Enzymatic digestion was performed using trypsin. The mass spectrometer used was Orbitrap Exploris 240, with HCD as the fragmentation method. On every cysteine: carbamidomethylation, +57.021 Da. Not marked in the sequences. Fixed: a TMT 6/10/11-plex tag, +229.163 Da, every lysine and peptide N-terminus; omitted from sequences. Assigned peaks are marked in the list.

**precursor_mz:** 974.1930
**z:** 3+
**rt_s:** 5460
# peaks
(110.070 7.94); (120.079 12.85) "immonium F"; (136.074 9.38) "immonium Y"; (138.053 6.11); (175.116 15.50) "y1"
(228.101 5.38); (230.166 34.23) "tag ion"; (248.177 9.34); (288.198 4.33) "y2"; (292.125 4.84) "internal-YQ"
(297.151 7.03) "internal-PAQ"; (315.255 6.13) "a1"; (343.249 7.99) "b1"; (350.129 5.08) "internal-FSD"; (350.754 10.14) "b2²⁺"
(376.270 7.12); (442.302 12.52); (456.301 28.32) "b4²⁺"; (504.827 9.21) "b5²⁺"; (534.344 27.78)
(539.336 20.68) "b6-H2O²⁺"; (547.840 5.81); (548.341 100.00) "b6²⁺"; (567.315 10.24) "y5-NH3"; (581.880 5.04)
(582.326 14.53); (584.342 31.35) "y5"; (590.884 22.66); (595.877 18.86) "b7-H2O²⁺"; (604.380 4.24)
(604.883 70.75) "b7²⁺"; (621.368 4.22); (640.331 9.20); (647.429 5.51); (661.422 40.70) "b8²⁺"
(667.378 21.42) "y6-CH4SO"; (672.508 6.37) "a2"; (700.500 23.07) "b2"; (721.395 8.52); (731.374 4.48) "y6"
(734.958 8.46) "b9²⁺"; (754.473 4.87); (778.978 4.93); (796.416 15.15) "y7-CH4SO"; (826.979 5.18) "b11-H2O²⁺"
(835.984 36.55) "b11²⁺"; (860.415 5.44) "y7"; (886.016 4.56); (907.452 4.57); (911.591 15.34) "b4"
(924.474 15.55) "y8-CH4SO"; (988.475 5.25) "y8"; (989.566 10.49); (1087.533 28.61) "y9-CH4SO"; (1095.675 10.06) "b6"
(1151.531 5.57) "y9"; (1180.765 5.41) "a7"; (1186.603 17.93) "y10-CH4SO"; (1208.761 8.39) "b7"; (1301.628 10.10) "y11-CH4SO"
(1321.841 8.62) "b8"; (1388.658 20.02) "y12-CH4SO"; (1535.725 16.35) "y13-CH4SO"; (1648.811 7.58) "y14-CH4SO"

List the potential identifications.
{"LKPNPSLLFSDVYQEM[+15.9949]PAQLR": "99%"}

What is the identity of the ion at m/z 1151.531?
The ion y9 accounts for m/z 1151.531: the last 9 residues (YQEMPAQLR), charge 1+.

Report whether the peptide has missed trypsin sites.
None were missed.

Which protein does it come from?
2-oxoisovalerate dehydrogenase subunit alpha, mitochondrial (Bckdha, P50136), residues 398 to 418.